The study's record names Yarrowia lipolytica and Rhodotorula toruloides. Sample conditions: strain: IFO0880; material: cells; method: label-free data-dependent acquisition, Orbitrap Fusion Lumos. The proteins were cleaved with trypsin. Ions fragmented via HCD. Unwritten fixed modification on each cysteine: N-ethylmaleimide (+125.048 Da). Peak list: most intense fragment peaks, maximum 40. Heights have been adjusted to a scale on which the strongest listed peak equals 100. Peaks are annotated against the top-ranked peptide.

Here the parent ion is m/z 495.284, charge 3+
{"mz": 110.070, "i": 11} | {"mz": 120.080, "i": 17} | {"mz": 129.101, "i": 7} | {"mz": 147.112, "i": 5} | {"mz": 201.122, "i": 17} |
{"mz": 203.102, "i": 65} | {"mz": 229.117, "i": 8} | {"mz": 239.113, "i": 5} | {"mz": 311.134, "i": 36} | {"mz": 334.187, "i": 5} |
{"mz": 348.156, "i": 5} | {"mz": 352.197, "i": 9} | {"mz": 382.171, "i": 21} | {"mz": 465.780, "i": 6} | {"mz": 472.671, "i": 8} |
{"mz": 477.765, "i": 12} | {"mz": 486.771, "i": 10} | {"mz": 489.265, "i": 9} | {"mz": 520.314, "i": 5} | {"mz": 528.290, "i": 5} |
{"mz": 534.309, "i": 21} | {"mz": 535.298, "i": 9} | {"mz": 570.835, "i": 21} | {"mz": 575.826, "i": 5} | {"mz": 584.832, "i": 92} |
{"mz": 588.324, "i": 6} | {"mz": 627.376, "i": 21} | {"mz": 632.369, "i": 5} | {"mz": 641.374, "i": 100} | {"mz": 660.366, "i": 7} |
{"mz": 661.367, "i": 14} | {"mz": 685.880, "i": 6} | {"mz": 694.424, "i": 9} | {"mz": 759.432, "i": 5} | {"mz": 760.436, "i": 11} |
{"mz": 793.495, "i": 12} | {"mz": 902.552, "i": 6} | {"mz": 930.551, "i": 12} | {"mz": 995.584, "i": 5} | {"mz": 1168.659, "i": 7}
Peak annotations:
110.070,H immonium
201.122,int. LD-CO
203.102,y2
229.117,int. LD
239.113,int. TH
334.187,b3-H2O
352.197,b3
477.765,b8-H2O++
486.771,b8++
535.298,b9++
575.826,b10-H2O++
584.832,b10++
588.324,b5
632.369,b11-H2O++
641.374,b11++
685.880,y12++
995.584,y9
1168.659,b10
Possible identities:
- ITHHVLDRPVLPS (very strong)
PTMs: none; Formula: C67H110N20O18; Monoisotopic mass: 1482.8307 Da; Bond coverage: 8 of 12; Precursor neutral mass: 1482.830 Da; Cleavage: one end was not made by the enzyme; Residues whose order the peaks leave open: T2-H3, L6-R8, P12-S13